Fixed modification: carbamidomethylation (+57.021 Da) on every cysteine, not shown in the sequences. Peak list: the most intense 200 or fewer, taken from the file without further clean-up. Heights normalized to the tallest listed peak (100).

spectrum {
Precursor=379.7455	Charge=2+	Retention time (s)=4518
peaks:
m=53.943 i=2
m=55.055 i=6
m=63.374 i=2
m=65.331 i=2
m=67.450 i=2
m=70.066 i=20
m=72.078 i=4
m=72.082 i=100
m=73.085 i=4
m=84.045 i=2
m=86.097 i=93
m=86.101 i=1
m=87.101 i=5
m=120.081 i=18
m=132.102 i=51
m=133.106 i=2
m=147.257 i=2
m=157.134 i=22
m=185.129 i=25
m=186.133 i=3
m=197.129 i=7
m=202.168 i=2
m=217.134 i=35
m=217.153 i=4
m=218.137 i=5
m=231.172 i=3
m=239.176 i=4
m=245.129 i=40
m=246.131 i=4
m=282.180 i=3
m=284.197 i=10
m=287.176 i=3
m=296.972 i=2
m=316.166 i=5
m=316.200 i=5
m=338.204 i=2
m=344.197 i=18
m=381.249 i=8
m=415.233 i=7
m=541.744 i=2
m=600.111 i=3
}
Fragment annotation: Imm-P 70.066, Imm-V 72.082, Imm-V M+1 73.085, Imm-L/I 86.097, Imm-L/I M+1 87.101, Imm-F 120.081, y1 132.102, y1 M+1 133.106, a2 157.134, b2 185.129, b2 M+1 186.133, VP internal 197.129, PF-CO internal 217.134, PF-CO internal M+1 218.137, y2 231.172, PF internal 245.129, PF internal M+1 246.131, b3 284.197, VPF internal 344.197
Best match: AIVPFVL - medium; else ALVPFVL - very low
These differ only by I and L, which have the same mass.

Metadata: Enzyme: trypsin. Frag. method: HCD.